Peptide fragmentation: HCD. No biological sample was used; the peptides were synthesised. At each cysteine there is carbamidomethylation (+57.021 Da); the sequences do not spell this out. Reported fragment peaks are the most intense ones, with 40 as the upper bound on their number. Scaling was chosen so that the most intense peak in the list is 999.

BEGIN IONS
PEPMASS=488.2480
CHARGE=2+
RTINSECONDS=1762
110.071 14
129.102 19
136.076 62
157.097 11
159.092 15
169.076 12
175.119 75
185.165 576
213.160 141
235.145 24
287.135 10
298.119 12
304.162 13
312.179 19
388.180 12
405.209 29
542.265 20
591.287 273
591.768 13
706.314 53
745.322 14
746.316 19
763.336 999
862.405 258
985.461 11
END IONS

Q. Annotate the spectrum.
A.
129.102 internal-VG-CO
157.097 internal-VG
159.092 W immonium
175.119 y1
185.165 a2
213.160 b2
287.135 y2-NH3
304.162 y2
388.180 y3-NH3
405.209 y3
591.287 y4
706.314 y5
745.322 y6-H2O
746.316 y6-NH3
763.336 y6
862.405 y7

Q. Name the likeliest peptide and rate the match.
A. IVGDWTER
Assignment confidence: 0.99

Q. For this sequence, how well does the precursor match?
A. Compared with the calculated m/z (488.2483), the error amounts to -0.7 ppm.

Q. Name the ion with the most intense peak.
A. It is y6 at m/z 763.336: the last 6 residues (GDWTER), charge 1+.

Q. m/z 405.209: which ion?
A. Identity of m/z 405.209: y3 - the last 3 residues (TER), charge 1+.